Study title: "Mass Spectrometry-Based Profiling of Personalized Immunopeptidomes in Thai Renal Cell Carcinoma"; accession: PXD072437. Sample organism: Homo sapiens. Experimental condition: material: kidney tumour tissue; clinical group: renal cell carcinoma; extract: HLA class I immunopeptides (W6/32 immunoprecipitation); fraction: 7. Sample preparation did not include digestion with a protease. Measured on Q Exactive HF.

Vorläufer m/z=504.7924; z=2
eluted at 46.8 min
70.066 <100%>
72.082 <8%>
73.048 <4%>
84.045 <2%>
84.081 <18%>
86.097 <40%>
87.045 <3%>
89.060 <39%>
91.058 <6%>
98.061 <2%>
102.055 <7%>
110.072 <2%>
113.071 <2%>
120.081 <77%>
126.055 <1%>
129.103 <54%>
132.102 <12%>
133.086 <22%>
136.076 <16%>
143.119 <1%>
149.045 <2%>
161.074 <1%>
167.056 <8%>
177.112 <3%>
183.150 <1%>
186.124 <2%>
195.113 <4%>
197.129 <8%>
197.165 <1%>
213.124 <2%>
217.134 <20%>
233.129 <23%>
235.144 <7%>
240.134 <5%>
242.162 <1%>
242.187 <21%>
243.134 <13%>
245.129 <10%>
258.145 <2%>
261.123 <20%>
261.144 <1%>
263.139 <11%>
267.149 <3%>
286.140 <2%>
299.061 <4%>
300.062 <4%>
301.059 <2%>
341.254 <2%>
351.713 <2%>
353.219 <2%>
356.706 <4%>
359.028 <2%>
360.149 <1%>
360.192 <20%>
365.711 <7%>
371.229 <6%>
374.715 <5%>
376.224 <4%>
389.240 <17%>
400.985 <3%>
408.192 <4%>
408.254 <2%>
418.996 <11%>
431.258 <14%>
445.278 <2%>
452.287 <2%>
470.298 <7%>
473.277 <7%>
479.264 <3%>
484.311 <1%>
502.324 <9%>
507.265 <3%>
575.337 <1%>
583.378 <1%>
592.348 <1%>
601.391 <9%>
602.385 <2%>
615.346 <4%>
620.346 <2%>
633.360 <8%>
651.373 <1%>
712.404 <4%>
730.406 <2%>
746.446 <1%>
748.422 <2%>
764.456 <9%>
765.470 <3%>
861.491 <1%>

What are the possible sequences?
{"FPYVLKEI": "99%"}

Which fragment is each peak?
ion	m/z
y1	132.102
y2	261.144
y3	389.240
y4	502.324
y5	601.391
y6	764.456
y7 2+	431.258
b2	245.129
b3	408.192
b4	507.265
b5	620.346
y2-H2O	243.134
y3-H2O	371.229
y4-H2O	484.311
y5-H2O	583.378
y6-H2O	746.446
a2	217.134
a4	479.264
a5	592.348
int(PY-CO)	233.129
int(YV-CO)	235.144
int(KE-H2O)	240.134
int(LK)	242.187
int(KE)	258.145
int(PY)	261.123
int(YV)	263.139
int(VLK)	341.254
int(PYV)	360.192
int(YVL)	376.224
int(VLKE)	470.298
int(PYVL)	473.277
imm(P)	70.066
imm(V)	72.082
imm(E-H2O)	84.045
imm(K-NH3)	84.081
imm(L/I)	86.097
imm(E)	102.055
imm(F)	120.081
imm(Y)	136.076